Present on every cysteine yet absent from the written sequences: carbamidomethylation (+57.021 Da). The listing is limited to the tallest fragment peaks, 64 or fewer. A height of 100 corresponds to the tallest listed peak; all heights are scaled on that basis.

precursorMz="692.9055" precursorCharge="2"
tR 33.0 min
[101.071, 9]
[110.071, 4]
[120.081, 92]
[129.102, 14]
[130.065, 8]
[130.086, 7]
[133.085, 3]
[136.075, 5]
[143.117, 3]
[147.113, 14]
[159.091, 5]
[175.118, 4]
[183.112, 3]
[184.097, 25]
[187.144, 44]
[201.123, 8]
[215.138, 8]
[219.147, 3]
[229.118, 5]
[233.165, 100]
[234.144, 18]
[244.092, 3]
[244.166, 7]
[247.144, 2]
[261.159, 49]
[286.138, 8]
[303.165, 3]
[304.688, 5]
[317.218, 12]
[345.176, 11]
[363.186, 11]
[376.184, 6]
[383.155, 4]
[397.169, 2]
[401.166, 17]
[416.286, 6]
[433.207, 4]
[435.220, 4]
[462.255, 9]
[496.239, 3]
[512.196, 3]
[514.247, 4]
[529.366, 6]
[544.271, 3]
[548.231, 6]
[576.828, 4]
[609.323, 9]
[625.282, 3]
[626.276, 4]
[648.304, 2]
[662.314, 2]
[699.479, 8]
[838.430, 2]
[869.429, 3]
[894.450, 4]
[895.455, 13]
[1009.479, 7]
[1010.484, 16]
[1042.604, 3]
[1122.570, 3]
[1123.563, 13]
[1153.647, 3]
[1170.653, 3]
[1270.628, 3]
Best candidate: TIQDK(+100.02)GILVGIK
Reliability: 0.99
PTMs: succinylation on K5
Molecular formula: C62H109N15O20
Monoisotopic mass: 1383.7973 Da
Mass error: -0.6 ppm
Explained intensity: 21%
Cleavages seen: 7 of 11
Protein: Fructose-bisphosphate aldolase C (Aldoc, P05063)
Species: Mus musculus
Explained peaks:
y(1) +K 147.113
y(3) +GI 317.218
y(4) +V 416.286
y(5) +L 529.366
y(7) +GI 699.479
y(9) +DK(+100.02) 1042.604
y(10) +Q 1170.653
b(2) +TI 215.138
y(1)-H2O 129.102
y(1)-NH3 130.086
y(10)-NH3 1153.647
y(10)-H2O++ 576.828
b(7)-H2O 838.430
a(2) 187.144
immonium Q 101.071

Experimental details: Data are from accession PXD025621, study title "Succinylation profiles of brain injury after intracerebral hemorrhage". This sample is of Mus musculus origin. Brain tissue lysed in urea buffer with nicotinamide and trichostatin A, trypsin-digested, succinyllysine peptides enriched with antibody beads, C18 ZipTip desalting; EASY-nLC 1200 reverse-phase gradient, Q Exactive HF(-X) data-dependent HCD, label-free quantification. Sample conditions: strain: C57BL/6; material: brain tissue; treatment: sham (saline injection); time: 3 days after surgery; extract: succinyllysine-enriched peptides. Enzyme used for proteolysis: trypsin. Instrument: Q Exactive HF; fragmentation: HCD.